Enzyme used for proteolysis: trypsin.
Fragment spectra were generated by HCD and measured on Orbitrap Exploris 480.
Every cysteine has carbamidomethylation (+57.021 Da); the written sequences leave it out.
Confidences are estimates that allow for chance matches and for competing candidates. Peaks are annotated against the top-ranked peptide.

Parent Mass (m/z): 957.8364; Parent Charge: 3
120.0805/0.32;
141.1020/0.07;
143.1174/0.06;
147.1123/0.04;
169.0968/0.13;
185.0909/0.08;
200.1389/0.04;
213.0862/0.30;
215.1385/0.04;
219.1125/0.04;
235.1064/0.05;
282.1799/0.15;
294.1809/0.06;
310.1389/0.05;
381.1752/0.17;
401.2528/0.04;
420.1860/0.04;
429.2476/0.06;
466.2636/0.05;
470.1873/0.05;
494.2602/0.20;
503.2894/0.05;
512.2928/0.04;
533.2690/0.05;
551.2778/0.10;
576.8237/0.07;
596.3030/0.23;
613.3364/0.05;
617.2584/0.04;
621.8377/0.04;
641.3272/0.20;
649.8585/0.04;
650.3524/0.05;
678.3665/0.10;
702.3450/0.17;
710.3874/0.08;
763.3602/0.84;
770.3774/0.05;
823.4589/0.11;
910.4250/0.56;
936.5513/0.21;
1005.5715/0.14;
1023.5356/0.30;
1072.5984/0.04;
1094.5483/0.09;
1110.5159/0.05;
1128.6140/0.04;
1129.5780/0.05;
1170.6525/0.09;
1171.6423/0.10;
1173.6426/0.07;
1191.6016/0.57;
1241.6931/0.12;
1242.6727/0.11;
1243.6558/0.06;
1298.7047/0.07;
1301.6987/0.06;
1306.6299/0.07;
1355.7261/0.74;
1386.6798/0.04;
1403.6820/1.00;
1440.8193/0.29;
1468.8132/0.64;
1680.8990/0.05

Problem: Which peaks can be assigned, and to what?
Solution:
y1 +K 147.11
y2 +F 294.18
y4 +QE 551.28
y6 +PD 763.36
y7 +F 910.43
y9 +AL 1094.55
y10 +P 1191.60
y10 2+ 596.30
y11 +D 1306.63
y12 +P 1403.68
y12 2+ 702.35
b6 710.39
b7 +I 823.46
b8 +I 936.55
b9 2+ +S 512.29
b10 +F 1170.65
b11 +A 1241.69
b12 +G 1298.70
b12 2+ 649.86
b13 +G 1355.73
b13 2+ 678.37
b14 +I 1468.81
b16 +PD 1680.90
y4-H2O 533.27
b9-H2O 1005.57
b9-H2O 2+ 503.29
b10-H2O 2+ 576.82
a14 1440.82
PA-CO internal 141.10
PA internal 169.10
PD-CO internal 185.09
PD internal 213.09
FA internal 219.11
SF internal 235.11
PAL internal 282.18
PDP internal 310.14
PDPA internal 381.18
PALF internal 429.25
PDQE internal 470.19
PDPAL internal 494.26
PDQEF internal 617.26
PDPALF internal 641.33
immonium F 120.08

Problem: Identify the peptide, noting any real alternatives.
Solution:
1) LLDRPDIISFAGGIPDPALFPDQEFK	99%

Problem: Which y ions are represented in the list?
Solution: y1, y2, y4, y6, y7, y9, y10, y11 and y12.

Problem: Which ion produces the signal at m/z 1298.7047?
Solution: Peak m/z 1298.7047 -> b12: the first 12 residues (LLDRPDIISFAG), charge 1+.

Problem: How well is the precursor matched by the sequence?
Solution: m/z (calc) = 957.8358; error = +0.7 ppm.